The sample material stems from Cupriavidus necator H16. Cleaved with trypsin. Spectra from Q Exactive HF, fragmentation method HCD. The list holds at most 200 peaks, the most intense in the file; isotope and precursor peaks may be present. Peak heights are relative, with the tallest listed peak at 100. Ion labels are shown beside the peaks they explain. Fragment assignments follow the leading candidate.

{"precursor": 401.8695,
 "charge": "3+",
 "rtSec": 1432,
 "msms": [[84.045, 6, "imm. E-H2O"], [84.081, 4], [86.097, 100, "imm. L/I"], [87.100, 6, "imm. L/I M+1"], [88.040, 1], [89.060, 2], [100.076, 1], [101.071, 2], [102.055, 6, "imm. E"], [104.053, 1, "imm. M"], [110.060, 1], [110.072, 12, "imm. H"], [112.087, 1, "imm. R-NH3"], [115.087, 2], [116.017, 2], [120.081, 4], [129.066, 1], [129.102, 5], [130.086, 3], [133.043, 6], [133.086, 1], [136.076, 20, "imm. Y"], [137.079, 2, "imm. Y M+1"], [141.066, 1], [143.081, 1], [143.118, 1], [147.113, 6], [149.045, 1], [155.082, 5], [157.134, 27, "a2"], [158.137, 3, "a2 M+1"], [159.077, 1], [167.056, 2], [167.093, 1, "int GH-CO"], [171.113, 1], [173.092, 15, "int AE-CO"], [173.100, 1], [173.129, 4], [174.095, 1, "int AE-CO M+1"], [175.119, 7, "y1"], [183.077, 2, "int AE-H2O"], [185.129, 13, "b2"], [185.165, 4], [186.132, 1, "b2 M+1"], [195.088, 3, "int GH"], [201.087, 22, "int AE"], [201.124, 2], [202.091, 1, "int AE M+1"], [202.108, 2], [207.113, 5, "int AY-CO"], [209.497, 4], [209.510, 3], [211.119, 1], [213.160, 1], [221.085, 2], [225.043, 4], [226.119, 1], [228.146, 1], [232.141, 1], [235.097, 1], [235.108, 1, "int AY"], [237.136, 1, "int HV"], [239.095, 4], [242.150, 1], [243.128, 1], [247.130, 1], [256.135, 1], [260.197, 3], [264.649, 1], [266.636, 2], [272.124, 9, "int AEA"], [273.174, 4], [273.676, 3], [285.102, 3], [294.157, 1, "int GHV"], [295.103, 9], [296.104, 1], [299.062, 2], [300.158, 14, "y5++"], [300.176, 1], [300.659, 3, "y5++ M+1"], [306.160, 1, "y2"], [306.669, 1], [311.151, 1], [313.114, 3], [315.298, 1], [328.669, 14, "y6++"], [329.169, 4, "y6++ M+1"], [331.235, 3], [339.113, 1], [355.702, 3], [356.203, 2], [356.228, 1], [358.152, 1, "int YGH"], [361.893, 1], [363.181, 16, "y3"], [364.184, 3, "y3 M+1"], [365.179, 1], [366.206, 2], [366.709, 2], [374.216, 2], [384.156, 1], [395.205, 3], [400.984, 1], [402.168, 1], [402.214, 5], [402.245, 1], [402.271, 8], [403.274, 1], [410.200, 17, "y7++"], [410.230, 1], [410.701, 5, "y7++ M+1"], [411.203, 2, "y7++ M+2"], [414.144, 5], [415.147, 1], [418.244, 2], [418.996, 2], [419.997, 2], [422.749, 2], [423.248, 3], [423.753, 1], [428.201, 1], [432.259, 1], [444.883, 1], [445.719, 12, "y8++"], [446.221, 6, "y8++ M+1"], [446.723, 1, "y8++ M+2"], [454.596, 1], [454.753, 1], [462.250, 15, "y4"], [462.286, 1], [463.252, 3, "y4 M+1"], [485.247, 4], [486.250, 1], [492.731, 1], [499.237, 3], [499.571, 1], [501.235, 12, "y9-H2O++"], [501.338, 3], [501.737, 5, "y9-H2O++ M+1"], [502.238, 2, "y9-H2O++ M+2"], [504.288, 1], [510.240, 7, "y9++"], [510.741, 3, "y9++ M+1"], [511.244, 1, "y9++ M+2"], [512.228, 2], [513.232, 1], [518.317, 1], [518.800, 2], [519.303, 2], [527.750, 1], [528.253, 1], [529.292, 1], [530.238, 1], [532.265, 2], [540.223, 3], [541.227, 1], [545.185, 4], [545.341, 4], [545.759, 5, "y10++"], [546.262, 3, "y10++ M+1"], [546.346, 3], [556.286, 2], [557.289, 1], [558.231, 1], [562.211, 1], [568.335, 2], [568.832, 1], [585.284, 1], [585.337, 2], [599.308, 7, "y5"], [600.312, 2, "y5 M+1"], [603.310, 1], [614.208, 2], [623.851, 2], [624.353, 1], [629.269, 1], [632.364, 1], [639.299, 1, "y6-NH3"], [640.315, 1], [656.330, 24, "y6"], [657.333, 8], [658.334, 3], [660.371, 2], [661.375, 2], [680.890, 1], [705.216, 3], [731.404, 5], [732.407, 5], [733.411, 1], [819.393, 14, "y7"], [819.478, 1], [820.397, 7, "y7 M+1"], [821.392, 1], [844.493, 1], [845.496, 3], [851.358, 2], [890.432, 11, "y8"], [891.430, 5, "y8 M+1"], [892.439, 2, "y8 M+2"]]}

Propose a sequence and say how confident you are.
LAEAYGHVGMR
Confidence in the match: almost certain
Likely also present: AREQATVIADIREK [z=4] - y1 147.113, b2 228.146, y3 432.259, b4 485.247, y4 545.341, b5 556.286, b6 657.333, y5 660.371, y6 731.404, y7 844.493